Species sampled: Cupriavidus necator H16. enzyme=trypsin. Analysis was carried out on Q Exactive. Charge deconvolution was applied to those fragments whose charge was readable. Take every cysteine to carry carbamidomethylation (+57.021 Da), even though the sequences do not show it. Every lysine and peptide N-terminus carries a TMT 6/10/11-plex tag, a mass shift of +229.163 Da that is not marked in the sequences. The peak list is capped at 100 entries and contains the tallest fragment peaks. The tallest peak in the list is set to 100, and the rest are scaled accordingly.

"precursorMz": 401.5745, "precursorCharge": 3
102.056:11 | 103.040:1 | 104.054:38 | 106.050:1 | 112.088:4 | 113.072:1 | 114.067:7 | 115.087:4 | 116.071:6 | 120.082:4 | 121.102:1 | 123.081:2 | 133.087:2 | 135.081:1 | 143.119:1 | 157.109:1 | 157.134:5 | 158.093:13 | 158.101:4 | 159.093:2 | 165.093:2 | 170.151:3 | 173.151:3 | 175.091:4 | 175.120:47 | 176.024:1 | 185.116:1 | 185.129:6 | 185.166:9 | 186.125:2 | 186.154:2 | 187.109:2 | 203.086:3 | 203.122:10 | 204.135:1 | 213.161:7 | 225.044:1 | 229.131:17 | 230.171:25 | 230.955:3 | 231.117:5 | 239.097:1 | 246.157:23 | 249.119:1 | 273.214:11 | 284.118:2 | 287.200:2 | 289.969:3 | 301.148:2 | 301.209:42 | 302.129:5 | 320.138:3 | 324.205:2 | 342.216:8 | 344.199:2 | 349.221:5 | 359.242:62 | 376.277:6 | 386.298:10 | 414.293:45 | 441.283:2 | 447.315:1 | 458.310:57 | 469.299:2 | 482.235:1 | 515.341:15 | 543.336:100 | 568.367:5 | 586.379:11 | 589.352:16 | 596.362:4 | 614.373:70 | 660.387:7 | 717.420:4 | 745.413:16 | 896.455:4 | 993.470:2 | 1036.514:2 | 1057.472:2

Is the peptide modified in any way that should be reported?
No, there is none to report.

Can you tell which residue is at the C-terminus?
Arginine (R)

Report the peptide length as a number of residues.
The peptide is 9 residues long.

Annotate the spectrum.
ion	m/z
immonium E	102.056
immonium M	104.054
immonium R-NH3	112.088
y1-H2O	157.109
internal LA-CO	157.134
y1-NH3	158.093
internal AM-CO	175.091
y1	175.120
internal LA	185.129
internal VL-CO	185.166
internal AM	203.086
internal MV-CO	203.122
internal VL	213.161
y2-NH3	229.131
cleaved tag	230.171
internal MV	231.117
y2	246.157
a1	273.214
b1	301.209
y3-NH3	342.216
internal MVL	344.199
y3	359.242
a2	386.298
b2	414.293
y4-NH3	441.283
y4	458.310
a3	515.341
b3	543.336
a4	586.379
y5	589.352
b4-H2O	596.362
b4	614.373
y6	660.387
a5	717.420
b5	745.413

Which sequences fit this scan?
ALEAMVLAR (prob. 99%)